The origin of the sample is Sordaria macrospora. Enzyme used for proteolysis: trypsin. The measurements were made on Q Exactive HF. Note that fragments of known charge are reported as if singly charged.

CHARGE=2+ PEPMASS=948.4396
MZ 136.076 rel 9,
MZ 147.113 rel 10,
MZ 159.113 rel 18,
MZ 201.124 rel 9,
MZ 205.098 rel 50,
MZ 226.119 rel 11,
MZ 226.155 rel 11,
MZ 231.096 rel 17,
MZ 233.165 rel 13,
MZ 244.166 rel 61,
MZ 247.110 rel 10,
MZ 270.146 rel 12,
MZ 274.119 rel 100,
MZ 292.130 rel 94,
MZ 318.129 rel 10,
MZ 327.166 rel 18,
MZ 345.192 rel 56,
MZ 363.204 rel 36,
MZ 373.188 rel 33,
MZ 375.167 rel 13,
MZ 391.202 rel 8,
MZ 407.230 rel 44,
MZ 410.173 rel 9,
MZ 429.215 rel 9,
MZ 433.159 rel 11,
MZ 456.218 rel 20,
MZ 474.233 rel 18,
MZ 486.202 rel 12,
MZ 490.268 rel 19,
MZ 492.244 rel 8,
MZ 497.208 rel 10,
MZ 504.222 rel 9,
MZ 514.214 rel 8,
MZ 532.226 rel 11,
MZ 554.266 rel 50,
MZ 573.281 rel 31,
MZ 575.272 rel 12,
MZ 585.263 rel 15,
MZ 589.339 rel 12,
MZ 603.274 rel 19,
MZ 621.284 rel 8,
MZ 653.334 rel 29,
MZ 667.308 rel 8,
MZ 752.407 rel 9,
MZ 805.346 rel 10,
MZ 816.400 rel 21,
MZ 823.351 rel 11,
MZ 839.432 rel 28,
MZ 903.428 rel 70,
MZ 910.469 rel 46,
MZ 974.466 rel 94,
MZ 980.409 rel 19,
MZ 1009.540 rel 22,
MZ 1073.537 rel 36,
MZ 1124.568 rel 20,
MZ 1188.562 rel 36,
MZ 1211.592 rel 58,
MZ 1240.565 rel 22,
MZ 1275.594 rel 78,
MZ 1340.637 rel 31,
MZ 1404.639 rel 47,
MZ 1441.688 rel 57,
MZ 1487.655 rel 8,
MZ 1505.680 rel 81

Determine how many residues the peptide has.
Its length is 17 residues.

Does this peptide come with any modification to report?
Negative.

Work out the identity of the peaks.
b3-H2O+ 274.119
b3+ 292.130
y13+ 1505.680
y11+ 1275.594
y2+ 244.166
b2+ 205.098
y12+ 1404.639
y3+ 407.230
a4+ 363.204
b4-H2O+ 373.188
b6-H2O+ 603.274
b5-H2O+ 474.233
y2-H2O+ 226.155
y1+ 147.113
imm Y 136.076
b5+ 492.244
b6+ 621.284
y13-H2O+ 1487.655
b4+ 391.202

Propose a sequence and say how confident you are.
  FGSVTECDVASYVMYPK: 99%

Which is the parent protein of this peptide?
Pyruvate carboxylase (SMACR_05967, A0A8S8ZUM7), residues 968 to 984.

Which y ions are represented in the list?
y1, y2, y3, y11, y12 and y13.